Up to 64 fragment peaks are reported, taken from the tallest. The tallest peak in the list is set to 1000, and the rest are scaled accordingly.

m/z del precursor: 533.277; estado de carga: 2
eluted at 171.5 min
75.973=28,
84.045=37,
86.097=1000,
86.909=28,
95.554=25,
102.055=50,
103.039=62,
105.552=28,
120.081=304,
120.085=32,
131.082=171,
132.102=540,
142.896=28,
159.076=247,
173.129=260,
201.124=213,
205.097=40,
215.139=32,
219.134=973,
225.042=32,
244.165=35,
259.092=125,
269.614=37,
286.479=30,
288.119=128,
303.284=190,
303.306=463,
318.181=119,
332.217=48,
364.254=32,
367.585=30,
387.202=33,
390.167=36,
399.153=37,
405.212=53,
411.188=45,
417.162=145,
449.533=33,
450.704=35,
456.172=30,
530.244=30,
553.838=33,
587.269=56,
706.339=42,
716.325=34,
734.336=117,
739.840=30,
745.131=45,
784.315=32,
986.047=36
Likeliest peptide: SAEEIGFISL, 0.99
PTMs: none | Formula: C48H76N10O17 | Precursor neutral mass: 1064.539 Da
Assigned peaks:
75.973=28 = none,
84.045=37 = immonium E-H2O,
86.097=1000 = immonium L/I,
86.909=28 = none,
95.554=25 = none,
102.055=50 = immonium E,
103.039=62 = none,
105.552=28 = none,
120.081=304 = immonium F,
120.085=32 = none,
131.082=171 = a2,
132.102=540 = y1,
142.896=28 = none,
159.076=247 = b2,
173.129=260 = none,
201.124=213 = y2-H2O,
205.097=40 = internal-GF,
215.139=32 = none,
219.134=973 = y2,
225.042=32 = none,
244.165=35 = none,
259.092=125 = internal-EE,
269.614=37 = none,
286.479=30 = none,
288.119=128 = b3,
303.284=190 = none,
303.306=463 = none,
318.181=119 = internal-IGF,
332.217=48 = y3,
364.254=32 = none,
367.585=30 = none,
387.202=33 = none,
390.167=36 = none,
399.153=37 = b4-H2O,
405.212=53 = internal-GFIS,
411.188=45 = none,
417.162=145 = b4,
449.533=33 = none,
450.704=35 = none,
456.172=30 = none,
530.244=30 = b5,
553.838=33 = none,
587.269=56 = b6,
706.339=42 = a7,
716.325=34 = b7-H2O,
734.336=117 = b7,
739.840=30 = none,
745.131=45 = none,
784.315=32 = none,
986.047=36 = none

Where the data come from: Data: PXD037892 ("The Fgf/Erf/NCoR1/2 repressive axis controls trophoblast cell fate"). Sample organism: Mus musculus. The sample: strain: TSGFP trophoblast stem cell line; material: trophoblast stem cells; genotype: Tbl1x-3xFlag overexpression; treatment: PD0325901; dose: 3 µM; extract: anti-FLAG co-immunoprecipitation of nuclear extract, on-bead digest; method: Q Exactive HF. The digest was prepared with trypsin. Fragment ions were generated by HCD.